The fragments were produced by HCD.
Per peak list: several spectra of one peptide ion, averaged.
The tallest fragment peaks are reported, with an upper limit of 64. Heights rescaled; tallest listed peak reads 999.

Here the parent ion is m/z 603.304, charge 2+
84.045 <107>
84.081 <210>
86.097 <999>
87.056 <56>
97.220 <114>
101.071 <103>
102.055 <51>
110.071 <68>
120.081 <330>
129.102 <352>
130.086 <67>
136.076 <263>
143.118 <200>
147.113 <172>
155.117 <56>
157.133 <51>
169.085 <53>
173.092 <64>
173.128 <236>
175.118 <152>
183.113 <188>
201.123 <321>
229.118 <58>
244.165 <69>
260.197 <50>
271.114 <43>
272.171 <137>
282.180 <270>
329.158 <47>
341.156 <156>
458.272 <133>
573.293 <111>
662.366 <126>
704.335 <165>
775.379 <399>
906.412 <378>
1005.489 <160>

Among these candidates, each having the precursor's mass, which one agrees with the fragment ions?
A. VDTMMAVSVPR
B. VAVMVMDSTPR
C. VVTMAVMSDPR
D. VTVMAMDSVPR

D, sequence VTVMAMDSVPR. A count of matched b and y ions gives 3 for A, 2 for B, 5 for C and 9 for D.

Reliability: almost certain
Assignments: y1 at 175.118 | y2 at 272.171 | y4 at 458.272 | y5 at 573.293 | y6 at 704.335 | y7 at 775.379 | y8 at 906.412 | y9 at 1005.489 | b2 at 201.123 | b2-H2O at 183.113 | b3-H2O at 282.180 | a2 at 173.128